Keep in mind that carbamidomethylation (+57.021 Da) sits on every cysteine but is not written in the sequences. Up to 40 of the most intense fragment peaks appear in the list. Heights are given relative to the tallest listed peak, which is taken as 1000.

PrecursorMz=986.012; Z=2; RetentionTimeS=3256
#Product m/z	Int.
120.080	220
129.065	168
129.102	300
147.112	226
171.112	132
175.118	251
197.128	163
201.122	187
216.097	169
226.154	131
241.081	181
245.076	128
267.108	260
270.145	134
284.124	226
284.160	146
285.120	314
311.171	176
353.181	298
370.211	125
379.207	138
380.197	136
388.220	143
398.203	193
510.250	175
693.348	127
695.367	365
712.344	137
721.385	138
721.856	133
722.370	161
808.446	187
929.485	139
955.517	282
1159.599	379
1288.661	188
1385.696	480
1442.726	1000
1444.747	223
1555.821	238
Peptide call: GASSLLGPEGFFLGKMGFR
Conf.: confident, 99%
Elemental formula: C91H139N23O24S | Calculated mass: 1970.0084 Da | Matched intensity: 65% | Backbone bonds with an ion: 13 of 18 | Order not shown by the fragments: G1-A2, S4-L5, G10-F11, G14-K15, G17-F18
What each peak is:
1442.726,y13
1385.696,y12
1159.599,y10
695.367,y6
285.120,b4-H2O
955.517,y8
175.118,y1
1555.821,y14
284.124,int GPE
1444.747,b15-NH3
120.080,immonium F
398.203,b5-H2O
1288.661,y11
808.446,y7
201.122,int SL
510.250,y4
216.097,b3
129.065,b2
379.207,y3
721.856,y13^2
171.112,int LG
693.348,y12^2

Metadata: Sample conditions: run type: standard. Method used for fragmentation: HCD. Source: synthetic peptides.